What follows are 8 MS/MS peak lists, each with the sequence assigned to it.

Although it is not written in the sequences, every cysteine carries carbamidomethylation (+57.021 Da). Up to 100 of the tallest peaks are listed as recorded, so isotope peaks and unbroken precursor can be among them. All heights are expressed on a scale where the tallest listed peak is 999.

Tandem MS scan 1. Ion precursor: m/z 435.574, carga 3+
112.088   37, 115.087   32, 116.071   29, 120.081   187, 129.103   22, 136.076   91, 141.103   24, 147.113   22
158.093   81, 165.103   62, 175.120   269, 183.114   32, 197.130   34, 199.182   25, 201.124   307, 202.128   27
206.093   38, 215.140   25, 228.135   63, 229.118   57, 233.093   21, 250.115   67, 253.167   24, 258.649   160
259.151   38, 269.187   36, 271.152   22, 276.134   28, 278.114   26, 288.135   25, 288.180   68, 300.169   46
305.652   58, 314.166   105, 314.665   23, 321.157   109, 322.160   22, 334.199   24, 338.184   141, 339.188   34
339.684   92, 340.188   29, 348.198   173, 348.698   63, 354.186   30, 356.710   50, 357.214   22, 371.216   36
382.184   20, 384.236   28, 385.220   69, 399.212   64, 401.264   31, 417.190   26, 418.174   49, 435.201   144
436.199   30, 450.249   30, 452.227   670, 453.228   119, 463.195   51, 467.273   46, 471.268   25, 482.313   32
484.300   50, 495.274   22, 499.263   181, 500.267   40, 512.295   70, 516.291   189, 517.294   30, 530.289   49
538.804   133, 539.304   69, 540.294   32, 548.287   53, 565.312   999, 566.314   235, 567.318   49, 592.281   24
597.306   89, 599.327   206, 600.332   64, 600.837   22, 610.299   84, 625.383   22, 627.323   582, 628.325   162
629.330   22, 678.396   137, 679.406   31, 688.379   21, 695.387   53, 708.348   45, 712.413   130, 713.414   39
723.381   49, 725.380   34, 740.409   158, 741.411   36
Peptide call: DLRNQLLNYR (confidence 99%)
Modifications: none; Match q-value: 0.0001; Taxon: Homo sapiens; Observed mass: 1303.700 Da
Peak annotations: immonium R-NH3 = 112.088, immonium Y = 136.076, y1-NH3 = 158.093, y1 = 175.120, a2 = 201.124, a2 isotope = 202.128, int. LN = 228.135, b2 = 229.118, int. RN = 271.152, int. NY = 278.114, b5-NH3(2+) = 305.652, b5(2+) = 314.166, b5(2+) isotope = 314.665, y2-NH3 = 321.157, y2-NH3 isotope = 322.160, y2 = 338.184, y2 isotope = 339.188, int. LRN = 384.236, b3 = 385.220, int. RNQ = 399.212, y3 = 452.227, y3 isotope = 453.228, a4 = 471.268, b4 = 499.263, b4 isotope = 500.267, int. LRNQ = 512.295, y8-NH3(2+) = 530.289, y8(2+) = 538.804, y8(2+) isotope = 539.304, y4-NH3 = 548.287, y4 = 565.312, y4 isotope = 566.314, y4 2nd isotope = 567.318, a5 = 599.327, a5 isotope = 600.332, b5-NH3 = 610.299, b5 = 627.323, b5 isotope = 628.325, b5 2nd isotope = 629.330, y5 = 678.396, a6 = 712.413, a6 isotope = 713.414, b6-NH3 = 723.381, b6 = 740.409, b6 isotope = 741.411

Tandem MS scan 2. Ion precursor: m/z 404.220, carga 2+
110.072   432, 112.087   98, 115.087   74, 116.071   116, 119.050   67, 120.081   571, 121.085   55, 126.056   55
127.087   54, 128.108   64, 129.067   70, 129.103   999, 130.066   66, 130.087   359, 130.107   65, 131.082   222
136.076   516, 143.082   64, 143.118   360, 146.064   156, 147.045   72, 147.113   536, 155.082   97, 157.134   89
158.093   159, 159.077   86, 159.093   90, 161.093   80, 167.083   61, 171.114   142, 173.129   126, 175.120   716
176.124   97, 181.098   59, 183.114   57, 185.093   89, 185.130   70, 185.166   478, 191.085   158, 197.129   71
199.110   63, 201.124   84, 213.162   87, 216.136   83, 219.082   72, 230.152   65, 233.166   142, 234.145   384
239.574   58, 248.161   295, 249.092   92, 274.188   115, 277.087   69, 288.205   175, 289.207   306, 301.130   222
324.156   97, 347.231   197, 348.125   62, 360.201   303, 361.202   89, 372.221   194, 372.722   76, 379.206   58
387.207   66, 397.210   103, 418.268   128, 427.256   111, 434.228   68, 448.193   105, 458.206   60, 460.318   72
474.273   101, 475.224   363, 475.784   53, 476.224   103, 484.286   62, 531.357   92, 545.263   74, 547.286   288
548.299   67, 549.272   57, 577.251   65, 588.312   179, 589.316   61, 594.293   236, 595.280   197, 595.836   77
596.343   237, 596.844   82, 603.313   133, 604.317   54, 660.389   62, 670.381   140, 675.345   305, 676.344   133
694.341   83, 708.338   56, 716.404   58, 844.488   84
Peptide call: M[+15.9949]EALISK (confidence 90%)
Modifications: oxidation on M1; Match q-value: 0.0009; Taxon: Homo sapiens; Observed mass: 806.425 Da
Peak annotations: y1-H2O = 129.103, y1-NH3 = 130.087, y1-H2O isotope = 130.107, y1 = 147.113, y2-H2O = 216.136, y2 = 234.145, a2 = 249.092, b2 = 277.087, y3 = 347.231, b3 = 348.125, precursor-CH4SO(2+) = 372.221, precursor-CH4SO(2+) isotope = 372.722, b4-CH4SO = 397.210, y4 = 460.318, y5 = 531.357, y6 = 660.389

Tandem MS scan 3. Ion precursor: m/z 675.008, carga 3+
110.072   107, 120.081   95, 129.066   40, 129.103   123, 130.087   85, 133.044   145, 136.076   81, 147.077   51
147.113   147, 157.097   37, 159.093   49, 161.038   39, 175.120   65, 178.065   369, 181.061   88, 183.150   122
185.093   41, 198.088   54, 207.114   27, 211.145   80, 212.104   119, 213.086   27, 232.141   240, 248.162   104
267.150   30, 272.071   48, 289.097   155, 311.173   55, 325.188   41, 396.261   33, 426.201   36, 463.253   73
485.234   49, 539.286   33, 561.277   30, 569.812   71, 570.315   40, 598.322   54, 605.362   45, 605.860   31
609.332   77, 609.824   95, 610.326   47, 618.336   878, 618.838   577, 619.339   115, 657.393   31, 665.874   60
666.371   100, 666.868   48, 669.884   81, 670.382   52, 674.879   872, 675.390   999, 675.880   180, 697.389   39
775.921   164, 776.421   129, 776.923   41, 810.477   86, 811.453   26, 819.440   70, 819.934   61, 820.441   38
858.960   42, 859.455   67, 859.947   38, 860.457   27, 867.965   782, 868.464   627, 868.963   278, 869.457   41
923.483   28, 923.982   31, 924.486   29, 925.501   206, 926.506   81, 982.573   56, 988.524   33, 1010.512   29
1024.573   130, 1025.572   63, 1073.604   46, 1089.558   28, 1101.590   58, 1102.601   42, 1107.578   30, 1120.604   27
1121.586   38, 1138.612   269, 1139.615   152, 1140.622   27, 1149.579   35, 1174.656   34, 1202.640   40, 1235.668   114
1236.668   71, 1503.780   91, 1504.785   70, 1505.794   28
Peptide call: CQPSPDEARPLQALLDGR (confidence 99%)
Modifications: only the fixed ones; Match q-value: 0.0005; Taxon: Homo sapiens; Observed mass: 2022.002 Da
Peak annotations: a1 = 133.044, y1 = 175.120, y2 = 232.141, b2-NH3 = 272.071, b2 = 289.097, y11(2+) = 605.362, y11(2+) isotope = 605.860, y12(2+) = 669.884, y12(2+) isotope = 670.382, y14(2+) = 775.921, y14(2+) isotope = 776.421, y14(2+) 2nd isotope = 776.923, y15(2+) = 819.440, y15(2+) isotope = 819.934, y15(2+) 2nd isotope = 820.441, y16-H2O(2+) = 858.960, y16-NH3(2+) = 859.455, y16(2+) = 867.965, y16(2+) isotope = 868.464, y16(2+) 2nd isotope = 868.963, y16(2+) 3rd isotope = 869.457, y17-NH3(2+) = 923.483, y17-NH3(2+) isotope = 923.982, y17-NH3(2+) 2nd isotope = 924.486, y9 = 982.573

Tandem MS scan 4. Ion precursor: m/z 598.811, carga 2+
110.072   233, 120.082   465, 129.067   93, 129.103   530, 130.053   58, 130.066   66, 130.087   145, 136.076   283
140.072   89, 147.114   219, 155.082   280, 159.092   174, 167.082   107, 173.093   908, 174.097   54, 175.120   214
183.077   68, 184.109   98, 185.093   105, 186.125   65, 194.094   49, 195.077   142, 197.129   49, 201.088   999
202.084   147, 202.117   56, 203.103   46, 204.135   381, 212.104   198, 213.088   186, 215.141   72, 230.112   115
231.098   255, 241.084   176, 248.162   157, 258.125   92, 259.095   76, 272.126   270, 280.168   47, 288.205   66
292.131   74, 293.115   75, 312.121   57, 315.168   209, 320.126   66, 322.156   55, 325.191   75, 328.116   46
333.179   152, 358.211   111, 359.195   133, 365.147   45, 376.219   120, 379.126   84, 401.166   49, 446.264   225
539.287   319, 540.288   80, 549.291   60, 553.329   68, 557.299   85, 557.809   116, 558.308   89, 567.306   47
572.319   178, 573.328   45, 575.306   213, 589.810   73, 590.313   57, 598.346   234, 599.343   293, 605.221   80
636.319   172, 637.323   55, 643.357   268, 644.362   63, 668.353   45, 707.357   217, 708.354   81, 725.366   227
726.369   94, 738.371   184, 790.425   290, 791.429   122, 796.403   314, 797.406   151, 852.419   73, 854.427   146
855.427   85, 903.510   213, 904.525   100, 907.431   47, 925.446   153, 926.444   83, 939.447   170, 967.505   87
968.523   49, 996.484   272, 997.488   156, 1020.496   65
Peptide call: QTLFASQVM[+15.9949]R (confidence 99%)
Modifications: oxidation on M9; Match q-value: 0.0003; Taxon: Homo sapiens; Observed mass: 1195.607 Da
Peak annotations: immonium F = 120.082, y1 = 175.120, b2-H2O = 212.104, b2-NH3 = 213.088, b2 = 230.112, y2 = 322.156, b3-H2O = 325.191, y4 = 549.291, y5-CH4SO = 572.319, precursor-H2O(2+) = 589.810, precursor-H2O(2+) isotope = 590.313, y5 = 636.319, y5 isotope = 637.323, y6-CH4SO = 643.357, y6-CH4SO isotope = 644.362, y6 = 707.357, y6 isotope = 708.354, y7-CH4SO = 790.425, y7-CH4SO isotope = 791.429, y7 = 854.427, y7 isotope = 855.427, y8-CH4SO = 903.510, y8 = 967.505

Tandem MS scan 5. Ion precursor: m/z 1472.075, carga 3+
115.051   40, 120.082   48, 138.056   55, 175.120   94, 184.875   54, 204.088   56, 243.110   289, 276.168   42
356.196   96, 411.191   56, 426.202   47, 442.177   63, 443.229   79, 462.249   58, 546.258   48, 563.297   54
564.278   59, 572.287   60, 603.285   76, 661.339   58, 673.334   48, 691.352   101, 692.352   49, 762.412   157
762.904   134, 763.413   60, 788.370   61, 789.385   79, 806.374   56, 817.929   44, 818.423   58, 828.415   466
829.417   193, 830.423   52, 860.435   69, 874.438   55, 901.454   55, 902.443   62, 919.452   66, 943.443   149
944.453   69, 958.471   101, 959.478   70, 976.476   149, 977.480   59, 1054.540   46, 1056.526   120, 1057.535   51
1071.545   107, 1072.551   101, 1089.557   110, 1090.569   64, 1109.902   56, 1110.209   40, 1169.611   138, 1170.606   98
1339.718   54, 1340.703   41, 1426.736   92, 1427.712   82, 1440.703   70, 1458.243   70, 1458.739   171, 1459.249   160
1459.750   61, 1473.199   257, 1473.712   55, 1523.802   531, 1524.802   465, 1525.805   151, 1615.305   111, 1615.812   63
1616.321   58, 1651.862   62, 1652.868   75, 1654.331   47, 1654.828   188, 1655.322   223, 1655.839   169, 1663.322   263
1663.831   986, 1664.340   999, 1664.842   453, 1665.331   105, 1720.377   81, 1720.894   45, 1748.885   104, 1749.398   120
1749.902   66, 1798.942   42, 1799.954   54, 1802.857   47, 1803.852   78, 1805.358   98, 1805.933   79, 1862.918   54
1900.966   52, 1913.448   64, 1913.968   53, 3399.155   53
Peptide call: GGQLSFTDLGLPPTDHLQASFGFQTFQPSGILLDHQTWTR (confidence 99%)
Modifications: none; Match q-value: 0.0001; Taxon: Homo sapiens; Observed mass: 4413.203 Da
Peak annotations: b2 = 115.051, immonium F = 120.082, y1 = 175.120, b3 = 243.110, y2 = 276.168, b4 = 356.196, int. PPTD = 411.191, b5-NH3 = 426.202, b5 = 443.229, y3 = 462.249, y4 = 563.297, int. PTDHL = 564.278, b6-H2O = 572.287, b7-H2O = 673.334, b7 = 691.352, b7 isotope = 692.352, y13(2+) = 762.412, b8-H2O = 788.370, b8 = 806.374, y14-NH3(2+) = 817.929, y14-NH3(2+) isotope = 818.423, y6 = 828.415, y6 isotope = 829.417, y6 2nd isotope = 830.423, b9-H2O = 901.454, b9-NH3 = 902.443, b9 = 919.452, y7 = 943.443, y7 isotope = 944.453, b10-H2O = 958.471, b10-H2O isotope = 959.478, b10 = 976.476, b10 isotope = 977.480, y8 = 1056.526, y8 isotope = 1057.535, b11-H2O = 1071.545, b11-H2O isotope = 1072.551, b11 = 1089.557, b11 isotope = 1090.569, y9 = 1169.611, y9 isotope = 1170.606, y11 = 1339.718, y12 = 1426.736, y25(2+) = 1458.243, y25(2+) isotope = 1458.739, y25(2+) 2nd isotope = 1459.249, y25(2+) 3rd isotope = 1459.750, y13 = 1523.802, y13 isotope = 1524.802, y13 2nd isotope = 1525.805, y14 = 1651.862, y14 isotope = 1652.868, y29-H2O(2+) = 1654.331, y29-NH3(2+) = 1654.828, y29-NH3(2+) isotope = 1655.322, y29(2+) = 1663.322, y29(2+) isotope = 1663.831, y29(2+) 2nd isotope = 1664.340, y29(2+) 3rd isotope = 1664.842, y15 = 1798.942, y15 isotope = 1799.954

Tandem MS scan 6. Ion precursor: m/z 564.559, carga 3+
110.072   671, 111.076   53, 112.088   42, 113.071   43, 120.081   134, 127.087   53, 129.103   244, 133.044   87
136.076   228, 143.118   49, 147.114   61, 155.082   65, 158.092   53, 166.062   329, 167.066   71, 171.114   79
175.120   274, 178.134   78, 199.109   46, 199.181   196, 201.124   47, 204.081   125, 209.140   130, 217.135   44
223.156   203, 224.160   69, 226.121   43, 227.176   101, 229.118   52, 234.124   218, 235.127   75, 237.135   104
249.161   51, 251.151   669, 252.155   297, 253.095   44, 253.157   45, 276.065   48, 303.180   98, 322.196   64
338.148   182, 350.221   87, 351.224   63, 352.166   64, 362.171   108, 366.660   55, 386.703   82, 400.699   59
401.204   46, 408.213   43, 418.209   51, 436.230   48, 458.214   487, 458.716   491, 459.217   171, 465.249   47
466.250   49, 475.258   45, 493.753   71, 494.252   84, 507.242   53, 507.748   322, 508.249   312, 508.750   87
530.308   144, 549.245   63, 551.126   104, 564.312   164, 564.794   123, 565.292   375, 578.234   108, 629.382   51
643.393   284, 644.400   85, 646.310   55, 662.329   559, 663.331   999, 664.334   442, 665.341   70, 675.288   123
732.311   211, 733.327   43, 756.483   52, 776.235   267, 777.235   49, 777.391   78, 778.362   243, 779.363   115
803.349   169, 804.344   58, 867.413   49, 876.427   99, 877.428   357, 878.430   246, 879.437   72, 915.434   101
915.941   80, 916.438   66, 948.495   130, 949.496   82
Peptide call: CDCDPAGIAGPCDAGR (confidence 99%)
Modifications: only the fixed ones; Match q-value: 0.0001; Taxon: Homo sapiens; Observed mass: 1690.655 Da
Peak annotations: immonium R-NH3 = 112.088, a1 = 133.044, y1-NH3 = 158.092, y1 = 175.120, b2 = 276.065, y3 = 303.180, y6(2+) = 338.148, y7(2+) = 366.660, y4 = 418.209, y9(2+) = 458.716, y9(2+) isotope = 459.217, b4 = 551.126, y5 = 578.234, y6 = 675.288, y7 = 732.311, b7 = 776.235, b7 isotope = 777.235, y8 = 803.349

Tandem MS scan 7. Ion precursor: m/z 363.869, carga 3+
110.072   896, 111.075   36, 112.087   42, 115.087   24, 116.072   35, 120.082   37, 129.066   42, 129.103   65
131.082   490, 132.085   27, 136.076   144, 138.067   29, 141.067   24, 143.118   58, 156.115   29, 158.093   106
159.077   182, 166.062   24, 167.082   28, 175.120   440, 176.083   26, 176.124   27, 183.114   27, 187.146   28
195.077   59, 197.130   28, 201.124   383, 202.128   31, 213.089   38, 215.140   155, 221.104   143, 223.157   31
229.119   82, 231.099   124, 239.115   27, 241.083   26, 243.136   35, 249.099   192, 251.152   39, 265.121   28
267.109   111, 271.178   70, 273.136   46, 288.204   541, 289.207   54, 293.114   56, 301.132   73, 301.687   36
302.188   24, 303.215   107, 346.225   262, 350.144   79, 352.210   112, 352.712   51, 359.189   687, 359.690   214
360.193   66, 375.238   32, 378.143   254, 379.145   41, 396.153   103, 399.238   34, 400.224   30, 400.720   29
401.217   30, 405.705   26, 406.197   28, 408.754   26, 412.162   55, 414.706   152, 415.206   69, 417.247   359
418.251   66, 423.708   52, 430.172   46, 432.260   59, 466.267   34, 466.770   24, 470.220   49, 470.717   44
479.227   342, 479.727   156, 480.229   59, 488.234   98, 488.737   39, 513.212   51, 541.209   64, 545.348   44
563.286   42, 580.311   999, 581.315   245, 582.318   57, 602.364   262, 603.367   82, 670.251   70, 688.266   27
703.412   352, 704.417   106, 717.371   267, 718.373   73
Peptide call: SADLTGLEKR (confidence 99%)
Modifications: none; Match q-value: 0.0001; Taxon: Homo sapiens; Observed mass: 1088.585 Da
Peak annotations: immonium R-NH3 = 112.087, a2 = 131.082, a2 isotope = 132.085, b2-H2O = 141.067, y1-NH3 = 158.093, b2 = 159.077, y1 = 175.120, y1 isotope = 176.124, y5(2+) = 301.687, y5(2+) isotope = 302.188, y2 = 303.215, y6(2+) = 352.210, y6(2+) isotope = 352.712, y7(2+) = 408.754, y3 = 432.260, y8(2+) = 466.267, y8(2+) isotope = 466.770, b5-H2O = 470.220, b5 = 488.234, y4 = 545.348, y5 = 602.364, y5 isotope = 603.367, y6 = 703.412, y6 isotope = 704.417

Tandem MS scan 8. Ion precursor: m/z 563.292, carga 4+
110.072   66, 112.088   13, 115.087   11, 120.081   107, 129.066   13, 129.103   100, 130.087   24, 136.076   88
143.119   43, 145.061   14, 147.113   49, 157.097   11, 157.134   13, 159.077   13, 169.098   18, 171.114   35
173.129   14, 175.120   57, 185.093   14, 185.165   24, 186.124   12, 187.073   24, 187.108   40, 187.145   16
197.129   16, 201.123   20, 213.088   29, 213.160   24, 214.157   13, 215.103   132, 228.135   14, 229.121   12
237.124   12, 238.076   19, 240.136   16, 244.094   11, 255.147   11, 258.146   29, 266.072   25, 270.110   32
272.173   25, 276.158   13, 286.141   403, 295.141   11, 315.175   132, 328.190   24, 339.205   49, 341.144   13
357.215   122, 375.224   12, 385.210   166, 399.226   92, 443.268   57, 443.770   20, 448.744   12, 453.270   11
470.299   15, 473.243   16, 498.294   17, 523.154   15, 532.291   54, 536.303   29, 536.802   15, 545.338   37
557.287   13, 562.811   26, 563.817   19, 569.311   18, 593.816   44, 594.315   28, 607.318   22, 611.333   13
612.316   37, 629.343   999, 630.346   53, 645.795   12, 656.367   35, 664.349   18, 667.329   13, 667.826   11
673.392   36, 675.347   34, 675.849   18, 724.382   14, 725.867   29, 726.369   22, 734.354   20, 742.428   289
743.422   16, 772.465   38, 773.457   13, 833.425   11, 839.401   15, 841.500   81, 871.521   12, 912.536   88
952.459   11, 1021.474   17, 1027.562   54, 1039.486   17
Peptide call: ALHEGVGSGSGSPDGAVVQGLVEK (confidence 90%)
Modifications: none; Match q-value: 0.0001; Taxon: Homo sapiens; Observed mass: 2249.139 Da
Peak annotations: immonium H = 110.072, y1-H2O = 129.103, y1-NH3 = 130.087, y1 = 147.113, a2 = 157.134, y2-H2O = 258.146, y2 = 276.158, y6-H2O(2+) = 328.190, y3-H2O = 357.215, y3 = 375.224, y4-H2O = 470.299, y5 = 545.338, b6 = 607.318, b15-H2O(2+) = 645.795, y6-NH3 = 656.367, b7 = 664.349, y6 = 673.392, y7 = 772.465, y8 = 871.521, b11 = 952.459, b12-H2O = 1021.474, b12 = 1039.486

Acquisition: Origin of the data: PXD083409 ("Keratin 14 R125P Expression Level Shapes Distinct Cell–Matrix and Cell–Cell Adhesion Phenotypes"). The specimen is from Homo sapiens. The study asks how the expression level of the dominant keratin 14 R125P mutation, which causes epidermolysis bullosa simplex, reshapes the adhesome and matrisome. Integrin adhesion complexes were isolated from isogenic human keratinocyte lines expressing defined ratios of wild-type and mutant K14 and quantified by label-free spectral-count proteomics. Cells grown 72 h, crosslinked with DTBP, lysed in RIPA, cell bodies washed off, adhesion complexes scraped, acetone-precipitated, in-gel trypsin digested; nanoLC-MS/MS (UltiMate 3000, Q Exactive HF, 60 min gradient), Mascot/Scaffold spectral counting. Proteolytic enzyme: trypsin. Acquisition was done on Q Exactive HF.